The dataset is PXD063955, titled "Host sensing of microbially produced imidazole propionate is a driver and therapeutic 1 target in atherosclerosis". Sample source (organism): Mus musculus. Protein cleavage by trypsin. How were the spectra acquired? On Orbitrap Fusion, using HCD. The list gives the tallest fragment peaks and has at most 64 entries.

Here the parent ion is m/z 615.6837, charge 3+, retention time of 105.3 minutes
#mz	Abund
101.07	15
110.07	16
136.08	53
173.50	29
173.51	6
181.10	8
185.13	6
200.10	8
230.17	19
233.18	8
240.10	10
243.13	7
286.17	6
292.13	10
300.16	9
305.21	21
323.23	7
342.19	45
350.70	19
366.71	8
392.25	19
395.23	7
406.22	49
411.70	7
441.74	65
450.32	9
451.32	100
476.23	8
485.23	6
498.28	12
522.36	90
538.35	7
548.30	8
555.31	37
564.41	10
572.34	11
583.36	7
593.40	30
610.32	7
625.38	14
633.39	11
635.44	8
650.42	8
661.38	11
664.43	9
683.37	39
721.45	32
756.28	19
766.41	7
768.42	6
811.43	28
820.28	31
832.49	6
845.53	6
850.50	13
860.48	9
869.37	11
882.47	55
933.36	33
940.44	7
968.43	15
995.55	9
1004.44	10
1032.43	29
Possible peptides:
1) (+304.21)-SYQQALEGAAAK(+304.21), 0.99
Molecular formula: C69[13C]14H135N17[15N]4O25
Theoretical neutral mass: 1844.0289 Da
Error: +0.2 ppm
Bonds covered: 11 of 11
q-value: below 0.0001
Taxon: Mus musculus
Observed mass: 1844.029 Da
Interpreted peaks:
- immonium Q, 101.07
- immonium Y, 136.08
- internal-AL, 185.13
- internal-QA, 200.10
- internal-LE, 243.13
- internal-YQ, 292.13
- internal-LEG, 300.16
- whole tag, 305.21
- b(1), 392.25
- y(1), 451.32
- y(2), 522.36
- b(2), 555.31
- y(3), 593.40
- y(4), 664.43
- b(3), 683.37
- y(5), 721.45
- b(4), 811.43
- y(6)-H2O, 832.49
- y(6), 850.50
- b(5), 882.47
- b(6), 995.55